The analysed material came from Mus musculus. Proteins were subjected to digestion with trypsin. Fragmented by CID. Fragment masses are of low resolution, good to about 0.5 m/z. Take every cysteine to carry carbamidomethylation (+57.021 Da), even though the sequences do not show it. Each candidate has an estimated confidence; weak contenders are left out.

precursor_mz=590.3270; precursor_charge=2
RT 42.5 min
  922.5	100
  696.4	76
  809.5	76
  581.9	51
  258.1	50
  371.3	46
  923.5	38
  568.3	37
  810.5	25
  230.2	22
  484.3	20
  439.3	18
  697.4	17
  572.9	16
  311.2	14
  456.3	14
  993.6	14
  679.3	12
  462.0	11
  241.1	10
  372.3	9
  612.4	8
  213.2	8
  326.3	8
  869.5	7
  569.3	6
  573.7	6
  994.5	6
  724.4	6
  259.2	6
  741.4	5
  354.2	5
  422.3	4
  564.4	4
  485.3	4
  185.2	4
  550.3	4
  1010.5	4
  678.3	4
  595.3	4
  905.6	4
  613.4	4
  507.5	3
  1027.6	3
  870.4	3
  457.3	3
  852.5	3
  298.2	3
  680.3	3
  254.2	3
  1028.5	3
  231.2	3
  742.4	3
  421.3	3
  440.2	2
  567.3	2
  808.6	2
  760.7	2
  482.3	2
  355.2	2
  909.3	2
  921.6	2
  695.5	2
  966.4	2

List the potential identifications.
WALLQEQGTK(+6)
Estimated probability: 99%

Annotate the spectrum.
* 922.5 = y8
* 696.4 = y6
* 809.5 = y7
* 258.1 = b2
* 371.3 = b3
* 923.5 = y8 isotope
* 568.3 = y5
* 810.5 = y7 isotope
* 230.2 = a2
* 484.3 = b4
* 439.3 = y4
* 697.4 = y6 isotope
* 311.2 = y3
* 456.3 = a4
* 993.6 = y9
* 679.3 = y6-NH3
* 462.0 = y8^2+
* 241.1 = b2-NH3
* 372.3 = b3 isotope
* 612.4 = b5
* 869.5 = b7
* 569.3 = y5 isotope
* 994.5 = y9 isotope
* 724.4 = b6-NH3
* 741.4 = b6
* 422.3 = y4-NH3
* 485.3 = b4 isotope
* 550.3 = y5-H2O
* 1010.5 = b9-NH3
* 678.3 = y6-H2O
* 595.3 = b5-NH3
* 905.6 = y8-NH3
* 613.4 = b5 isotope
* 1027.6 = b9
* 870.4 = b7 isotope
* 852.5 = b7-NH3
* 680.3 = y6-NH3 isotope
* 254.2 = y2
* 1028.5 = b9 isotope
* 742.4 = b6 isotope
* 421.3 = y4-H2O
* 440.2 = y4 isotope